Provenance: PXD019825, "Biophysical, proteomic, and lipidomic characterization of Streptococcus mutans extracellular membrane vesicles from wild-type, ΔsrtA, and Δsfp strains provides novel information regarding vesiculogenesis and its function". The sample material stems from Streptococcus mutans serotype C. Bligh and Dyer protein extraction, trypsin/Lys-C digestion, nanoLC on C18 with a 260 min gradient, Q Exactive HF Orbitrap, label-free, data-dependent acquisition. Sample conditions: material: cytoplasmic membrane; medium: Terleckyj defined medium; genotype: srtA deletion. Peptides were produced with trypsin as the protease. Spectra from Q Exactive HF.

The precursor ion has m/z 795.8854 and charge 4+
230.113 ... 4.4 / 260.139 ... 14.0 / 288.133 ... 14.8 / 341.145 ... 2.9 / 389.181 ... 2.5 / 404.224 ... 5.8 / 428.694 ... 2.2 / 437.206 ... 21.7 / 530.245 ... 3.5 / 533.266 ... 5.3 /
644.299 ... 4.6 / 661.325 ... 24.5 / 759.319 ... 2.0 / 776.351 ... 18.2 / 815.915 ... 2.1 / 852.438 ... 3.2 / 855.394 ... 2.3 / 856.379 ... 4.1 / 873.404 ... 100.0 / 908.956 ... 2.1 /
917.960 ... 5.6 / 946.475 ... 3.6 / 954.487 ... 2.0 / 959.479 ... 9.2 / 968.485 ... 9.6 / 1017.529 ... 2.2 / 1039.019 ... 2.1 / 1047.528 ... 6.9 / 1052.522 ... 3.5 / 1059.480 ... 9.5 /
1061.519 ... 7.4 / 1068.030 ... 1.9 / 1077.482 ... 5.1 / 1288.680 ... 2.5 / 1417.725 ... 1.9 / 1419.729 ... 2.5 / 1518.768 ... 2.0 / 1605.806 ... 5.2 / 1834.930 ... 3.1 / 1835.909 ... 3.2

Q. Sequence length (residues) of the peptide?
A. Its length is 25 residues.

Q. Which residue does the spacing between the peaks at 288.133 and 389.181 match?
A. Difference 101.048, in line with threonine (T) (residue mass 101.048).

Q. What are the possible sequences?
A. TWTQSTEKDFRPLLMTWWPDQETQR (0.99)

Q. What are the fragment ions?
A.
230.113  int(TQ)
260.139  a_2
288.133  b_2
341.145  int(PDQ)
389.181  b_3
404.224  y_3
428.694  y_7-NH3++
437.206  y_7++
530.245  y_8++
533.266  y_4
644.299  y_5-NH3
661.325  y_5
759.319  y_6-NH3
776.351  y_6
852.438  b_14++
855.394  y_7-H2O
856.379  y_7-NH3
873.404  y_7
908.956  b_15-H2O++
917.960  b_15++
959.479  b_16-H2O++
968.485  b_16++
1052.522  y_16++
1059.480  y_8
1061.519  b_17++
1077.482  b_9

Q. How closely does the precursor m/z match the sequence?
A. Calculated m/z: 795.8856; error: -0.3 ppm.

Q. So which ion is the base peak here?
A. The peak at m/z 873.404 belongs to y_7, i.e. the last 7 residues (PDQETQR), charge 1+.

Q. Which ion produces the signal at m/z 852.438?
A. mz=852.438; ion=b_14++; description=the first 14 residues (TWTQSTEKDFRPLL), charge 2+

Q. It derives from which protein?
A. Glucosyltransferase-SI (gtfC, P13470), residues 283 to 307.